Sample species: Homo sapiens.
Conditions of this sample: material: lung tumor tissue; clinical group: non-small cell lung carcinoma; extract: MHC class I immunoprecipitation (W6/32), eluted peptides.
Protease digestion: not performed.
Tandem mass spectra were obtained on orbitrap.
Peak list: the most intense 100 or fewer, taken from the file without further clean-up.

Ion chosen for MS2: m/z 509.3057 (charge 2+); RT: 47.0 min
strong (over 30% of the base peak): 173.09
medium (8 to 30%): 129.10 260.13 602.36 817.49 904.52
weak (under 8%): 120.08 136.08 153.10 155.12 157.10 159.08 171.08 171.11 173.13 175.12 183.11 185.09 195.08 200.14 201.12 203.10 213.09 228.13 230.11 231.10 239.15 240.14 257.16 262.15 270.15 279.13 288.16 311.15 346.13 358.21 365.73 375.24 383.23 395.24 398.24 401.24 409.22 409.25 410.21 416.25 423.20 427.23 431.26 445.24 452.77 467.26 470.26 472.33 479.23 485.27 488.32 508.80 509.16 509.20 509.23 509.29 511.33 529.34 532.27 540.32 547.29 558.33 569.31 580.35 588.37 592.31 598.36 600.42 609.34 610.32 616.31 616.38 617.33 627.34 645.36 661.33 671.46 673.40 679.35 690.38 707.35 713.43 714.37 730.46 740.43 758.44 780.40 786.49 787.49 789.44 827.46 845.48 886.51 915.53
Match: ISSKNIISR 0.99
Monoisotopic mass: 1016.5978 Da
Share of listed intensity explained: 23%
Bond coverage: 8 of 8
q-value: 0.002
Measured neutral mass: 1016.597 Da
Order not shown by the fragments: none
Identified fragments: 173.13 (a2), 175.12 (y1), 183.11 (b2-H2O), 201.12 (b2), 262.15 (y2), 270.15 (b3-H2O), 288.16 (b3), 358.21 (y3-NH3), 365.73 (y6^2), 375.24 (y3), 398.24 (b4-H2O), 409.25 (y7^2), 416.25 (b4), 452.77 (y8^2), 488.32 (y4), 602.36 (y5), 713.43 (y6-NH3), 730.46 (y6), 817.49 (y7), 886.51 (y8-H2O), 904.52 (y8)